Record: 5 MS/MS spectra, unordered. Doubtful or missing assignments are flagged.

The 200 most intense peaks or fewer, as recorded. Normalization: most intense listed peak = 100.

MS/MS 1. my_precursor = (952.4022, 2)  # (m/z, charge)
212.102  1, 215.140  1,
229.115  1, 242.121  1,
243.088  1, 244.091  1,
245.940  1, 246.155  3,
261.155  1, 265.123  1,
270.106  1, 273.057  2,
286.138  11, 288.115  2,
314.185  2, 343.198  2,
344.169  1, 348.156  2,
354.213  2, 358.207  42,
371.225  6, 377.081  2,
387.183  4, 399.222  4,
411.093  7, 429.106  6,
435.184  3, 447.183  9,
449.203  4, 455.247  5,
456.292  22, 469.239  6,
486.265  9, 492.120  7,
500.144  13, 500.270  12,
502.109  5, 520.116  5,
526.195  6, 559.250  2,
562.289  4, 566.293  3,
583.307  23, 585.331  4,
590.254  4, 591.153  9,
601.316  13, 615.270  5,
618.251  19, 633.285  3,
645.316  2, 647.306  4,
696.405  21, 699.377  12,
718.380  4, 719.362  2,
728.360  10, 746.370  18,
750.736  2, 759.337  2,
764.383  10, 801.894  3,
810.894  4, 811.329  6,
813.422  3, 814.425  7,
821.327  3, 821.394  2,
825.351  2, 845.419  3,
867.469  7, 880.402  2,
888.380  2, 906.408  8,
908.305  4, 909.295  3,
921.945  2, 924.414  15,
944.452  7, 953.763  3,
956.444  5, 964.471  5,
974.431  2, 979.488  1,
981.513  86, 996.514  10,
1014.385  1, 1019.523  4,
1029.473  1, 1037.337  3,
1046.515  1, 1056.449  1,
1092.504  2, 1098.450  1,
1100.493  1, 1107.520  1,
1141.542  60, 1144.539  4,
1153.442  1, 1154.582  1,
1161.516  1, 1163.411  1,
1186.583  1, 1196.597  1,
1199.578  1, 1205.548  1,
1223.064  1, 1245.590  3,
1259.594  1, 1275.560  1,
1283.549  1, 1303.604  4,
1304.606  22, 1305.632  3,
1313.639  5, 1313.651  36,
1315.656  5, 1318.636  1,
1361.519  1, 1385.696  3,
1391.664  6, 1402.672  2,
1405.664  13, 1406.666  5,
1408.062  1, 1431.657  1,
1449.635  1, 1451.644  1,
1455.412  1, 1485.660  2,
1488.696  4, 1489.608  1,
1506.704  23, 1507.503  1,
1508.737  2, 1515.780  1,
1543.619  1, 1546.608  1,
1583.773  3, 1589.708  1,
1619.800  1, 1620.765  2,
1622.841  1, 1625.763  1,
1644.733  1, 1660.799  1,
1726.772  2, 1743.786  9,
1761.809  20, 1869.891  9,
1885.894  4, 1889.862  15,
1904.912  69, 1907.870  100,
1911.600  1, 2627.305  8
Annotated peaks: no ion series assigned
Proposed peptides: not identified

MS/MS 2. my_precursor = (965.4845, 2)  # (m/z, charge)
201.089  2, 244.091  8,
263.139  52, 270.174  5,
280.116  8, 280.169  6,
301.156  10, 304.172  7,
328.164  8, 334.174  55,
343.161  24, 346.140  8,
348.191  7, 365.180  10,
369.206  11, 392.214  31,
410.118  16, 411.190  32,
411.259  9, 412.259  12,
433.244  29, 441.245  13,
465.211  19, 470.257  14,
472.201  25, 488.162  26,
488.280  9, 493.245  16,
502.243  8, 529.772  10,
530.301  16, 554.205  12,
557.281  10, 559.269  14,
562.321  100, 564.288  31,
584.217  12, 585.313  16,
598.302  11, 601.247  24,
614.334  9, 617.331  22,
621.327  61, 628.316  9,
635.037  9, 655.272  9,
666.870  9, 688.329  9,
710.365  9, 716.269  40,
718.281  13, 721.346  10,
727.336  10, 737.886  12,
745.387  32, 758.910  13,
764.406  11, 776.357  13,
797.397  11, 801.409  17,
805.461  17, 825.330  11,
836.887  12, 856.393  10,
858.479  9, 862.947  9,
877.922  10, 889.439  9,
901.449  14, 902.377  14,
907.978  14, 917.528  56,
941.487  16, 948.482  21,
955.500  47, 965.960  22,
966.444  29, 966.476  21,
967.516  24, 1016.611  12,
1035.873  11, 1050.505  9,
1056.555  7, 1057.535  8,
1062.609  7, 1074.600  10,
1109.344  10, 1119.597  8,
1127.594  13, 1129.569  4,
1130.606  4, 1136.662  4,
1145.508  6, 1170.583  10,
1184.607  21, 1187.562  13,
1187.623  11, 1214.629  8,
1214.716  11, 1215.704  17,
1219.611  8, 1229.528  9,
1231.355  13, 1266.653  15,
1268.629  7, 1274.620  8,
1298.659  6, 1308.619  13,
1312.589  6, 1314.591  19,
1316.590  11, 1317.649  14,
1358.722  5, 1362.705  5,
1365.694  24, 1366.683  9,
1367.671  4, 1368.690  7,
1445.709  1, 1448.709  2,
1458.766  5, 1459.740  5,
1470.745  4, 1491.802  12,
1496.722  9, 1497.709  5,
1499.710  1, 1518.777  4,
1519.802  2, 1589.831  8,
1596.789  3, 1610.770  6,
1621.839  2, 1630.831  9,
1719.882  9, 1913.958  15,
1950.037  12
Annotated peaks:
b3	343.161
y4	392.214
internal PTVL	411.259
b4	472.201
internal NEED	488.162
y5-NH3	488.280
y6	562.321
b5-NH3	584.217
b5	601.247
b6	716.269
y17++	907.978
y9	917.528
y10	1016.611
y12	1214.716
y14	1458.766
Proposed peptides:
  DLNEEDPTVLELGITGSK: 99%
Monoisotopic mass: 1928.9579 Da
Explained intensity: 21%
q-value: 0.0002
Species: Homo sapiens

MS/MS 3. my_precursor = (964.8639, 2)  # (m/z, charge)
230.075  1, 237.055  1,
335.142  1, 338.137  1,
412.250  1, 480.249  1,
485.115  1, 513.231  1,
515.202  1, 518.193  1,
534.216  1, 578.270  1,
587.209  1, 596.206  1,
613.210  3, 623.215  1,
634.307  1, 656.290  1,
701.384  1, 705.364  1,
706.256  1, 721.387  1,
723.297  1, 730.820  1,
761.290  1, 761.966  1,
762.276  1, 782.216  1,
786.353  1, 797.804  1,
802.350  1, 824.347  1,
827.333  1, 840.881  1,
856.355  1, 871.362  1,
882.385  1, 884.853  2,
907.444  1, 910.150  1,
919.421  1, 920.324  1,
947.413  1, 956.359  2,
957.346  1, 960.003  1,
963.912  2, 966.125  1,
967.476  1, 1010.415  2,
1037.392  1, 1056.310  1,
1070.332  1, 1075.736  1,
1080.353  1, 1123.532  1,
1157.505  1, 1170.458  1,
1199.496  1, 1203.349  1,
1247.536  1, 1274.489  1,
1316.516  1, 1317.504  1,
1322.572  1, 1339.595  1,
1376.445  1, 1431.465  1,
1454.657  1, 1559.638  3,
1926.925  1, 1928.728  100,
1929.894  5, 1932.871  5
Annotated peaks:
b3	485.115
b4	613.210
y5-NH3	706.256
y5	723.297
b12++	797.804
y6	824.347
b6	920.324
precursor-NH3++	956.359
y10	1316.516
y12	1559.638
precursor	1928.728
Proposed peptides:
  C(+119.00)FDKFC(+57.02)ANTC(+57.02)VEC(+57.02)R: 40%

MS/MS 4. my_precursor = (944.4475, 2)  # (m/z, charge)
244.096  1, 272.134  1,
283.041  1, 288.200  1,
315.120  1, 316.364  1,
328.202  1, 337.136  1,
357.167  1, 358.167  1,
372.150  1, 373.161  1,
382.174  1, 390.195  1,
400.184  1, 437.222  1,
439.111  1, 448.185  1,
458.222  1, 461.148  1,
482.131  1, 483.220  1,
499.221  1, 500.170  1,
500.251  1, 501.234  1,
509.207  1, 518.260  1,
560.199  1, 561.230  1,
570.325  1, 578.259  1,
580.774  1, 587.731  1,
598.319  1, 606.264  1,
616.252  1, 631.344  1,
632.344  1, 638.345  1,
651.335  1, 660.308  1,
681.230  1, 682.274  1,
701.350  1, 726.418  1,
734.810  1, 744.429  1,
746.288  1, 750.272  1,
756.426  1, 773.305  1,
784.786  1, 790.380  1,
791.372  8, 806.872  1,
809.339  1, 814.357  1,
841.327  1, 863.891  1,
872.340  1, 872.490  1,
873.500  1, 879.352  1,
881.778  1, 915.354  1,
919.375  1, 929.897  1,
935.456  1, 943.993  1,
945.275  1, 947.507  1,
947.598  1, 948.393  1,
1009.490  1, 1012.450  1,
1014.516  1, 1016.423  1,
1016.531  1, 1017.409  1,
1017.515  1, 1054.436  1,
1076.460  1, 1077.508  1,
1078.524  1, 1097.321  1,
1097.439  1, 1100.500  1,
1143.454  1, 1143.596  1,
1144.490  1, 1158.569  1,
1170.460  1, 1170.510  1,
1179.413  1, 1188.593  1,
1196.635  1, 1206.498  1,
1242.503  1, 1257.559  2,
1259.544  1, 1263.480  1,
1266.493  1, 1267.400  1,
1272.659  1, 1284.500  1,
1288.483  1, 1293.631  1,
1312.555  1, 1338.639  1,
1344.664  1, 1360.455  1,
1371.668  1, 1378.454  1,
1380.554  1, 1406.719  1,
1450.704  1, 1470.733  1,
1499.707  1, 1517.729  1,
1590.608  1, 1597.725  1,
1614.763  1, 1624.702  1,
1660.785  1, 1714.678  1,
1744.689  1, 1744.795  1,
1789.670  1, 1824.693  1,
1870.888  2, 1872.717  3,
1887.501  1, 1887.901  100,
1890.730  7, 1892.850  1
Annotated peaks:
b3	358.167
y3	390.195
y4-H2O	500.251
y4-NH3	501.234
y4	518.260
b5	616.252
y5	631.344
y11++	701.350
y6-H2O	726.418
y6	744.429
b13++	806.872
y7	872.490
y7 isotope	873.500
precursor-H2O++	935.456
b8	1016.423
y9	1143.596
b9	1144.490
b10	1257.559
y10	1272.659
precursor	1887.901
Proposed peptides:
  VEEEEERN(+0.98)QILQNEK: 25%
  VEEEEERNQ(+0.98)ILQNEK: 10%
The fragments leave the site open.

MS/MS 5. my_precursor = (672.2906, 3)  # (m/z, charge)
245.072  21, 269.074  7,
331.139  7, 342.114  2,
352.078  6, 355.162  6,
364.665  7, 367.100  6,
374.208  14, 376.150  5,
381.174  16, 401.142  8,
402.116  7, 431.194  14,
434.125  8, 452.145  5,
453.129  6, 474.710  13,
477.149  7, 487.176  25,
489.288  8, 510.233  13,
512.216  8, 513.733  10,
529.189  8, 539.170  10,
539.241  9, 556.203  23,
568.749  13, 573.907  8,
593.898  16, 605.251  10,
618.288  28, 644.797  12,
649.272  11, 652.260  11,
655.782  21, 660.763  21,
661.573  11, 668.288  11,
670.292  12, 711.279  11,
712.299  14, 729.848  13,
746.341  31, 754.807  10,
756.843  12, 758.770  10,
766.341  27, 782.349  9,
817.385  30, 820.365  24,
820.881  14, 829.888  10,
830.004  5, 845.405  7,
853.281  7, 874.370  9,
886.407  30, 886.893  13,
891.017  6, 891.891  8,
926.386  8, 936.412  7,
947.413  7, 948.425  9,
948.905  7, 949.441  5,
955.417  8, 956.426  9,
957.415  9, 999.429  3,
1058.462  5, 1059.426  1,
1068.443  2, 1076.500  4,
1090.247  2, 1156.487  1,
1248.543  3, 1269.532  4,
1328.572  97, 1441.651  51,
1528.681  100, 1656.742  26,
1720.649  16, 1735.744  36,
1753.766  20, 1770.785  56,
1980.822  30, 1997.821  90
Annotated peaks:
b2	245.072
y6-H2O++	364.665
y3	374.208
y8++	474.710
b4	487.176
b5-H2O	556.203
y5	618.288
y11-H2O++	655.782
y6	746.341
b13-H2O++	754.807
y7	817.385
y14-NH3++	820.365
y8	948.425
y9-H2O	1058.462
y9	1076.500
b11	1269.532
y11	1328.572
y12	1441.651
y13	1528.681
y14	1656.742
y15-NH3	1753.766
y15	1770.785
Proposed peptides:
  DENQSIN(+0.98)HQMAQEDAQR: 85%
  DENQSINHQ(+0.98)MAQEDAQR: 10%
The fragments leave the site open.
Monoisotopic mass: 2013.8446 Da
Explained intensity: 45%
Species: Homo sapiens

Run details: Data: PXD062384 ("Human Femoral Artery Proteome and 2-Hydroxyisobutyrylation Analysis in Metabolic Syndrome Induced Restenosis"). This one is from Homo sapiens. The protease used was trypsin. The instrument in this experiment was timsTOF Pro. Fragment m/z values are singly charged equivalents where a charge could be assigned, and as recorded otherwise.